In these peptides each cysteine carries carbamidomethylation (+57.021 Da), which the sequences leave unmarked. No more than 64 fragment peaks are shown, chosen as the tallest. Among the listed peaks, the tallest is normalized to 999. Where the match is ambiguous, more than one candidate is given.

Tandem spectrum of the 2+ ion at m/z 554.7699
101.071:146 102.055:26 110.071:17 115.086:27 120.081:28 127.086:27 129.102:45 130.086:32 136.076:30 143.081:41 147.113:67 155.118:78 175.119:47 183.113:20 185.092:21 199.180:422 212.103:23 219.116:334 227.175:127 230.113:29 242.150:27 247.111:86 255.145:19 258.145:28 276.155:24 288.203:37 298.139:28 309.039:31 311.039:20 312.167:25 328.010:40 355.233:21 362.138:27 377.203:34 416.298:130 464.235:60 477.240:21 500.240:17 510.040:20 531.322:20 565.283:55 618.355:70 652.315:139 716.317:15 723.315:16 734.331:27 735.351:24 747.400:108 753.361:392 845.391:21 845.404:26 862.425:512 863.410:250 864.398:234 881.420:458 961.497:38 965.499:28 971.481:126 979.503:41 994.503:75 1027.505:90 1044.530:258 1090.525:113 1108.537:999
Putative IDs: {"M(ox)VDESDLRK": "high"}
PTMs: oxidation on M1
Molecular formula: C44H77N13O18S
Precursor mass error: +2.0 ppm
Intensity explained: 40%
Bonds covered: 7 of 8
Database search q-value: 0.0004
Neutral mass: 1107.525 Da
Order not shown by the fragments: L7-R8
Interpreted peaks: 102.055 -> immonium E, 129.102 -> y1-H2O, 130.086 -> y1-NH3, 147.113 -> y1, 183.113 -> b2-CH4SO, 219.116 -> a2, 247.111 -> b2, 298.139 -> b3-CH4SO, 362.138 -> b3, 416.298 -> y3, 531.322 -> y4, 618.355 -> y5, 747.400 -> y6, 845.404 -> y7-NH3, 862.425 -> y7, 961.497 -> y8, 1108.537 -> precursor

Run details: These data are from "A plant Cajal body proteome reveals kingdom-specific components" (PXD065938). The sample derives from Nicotiana benthamiana. Peptides were produced with trypsin as the protease. Peaks come from MaxQuant's processed lists, in which most multiply charged fragments are given as 1+.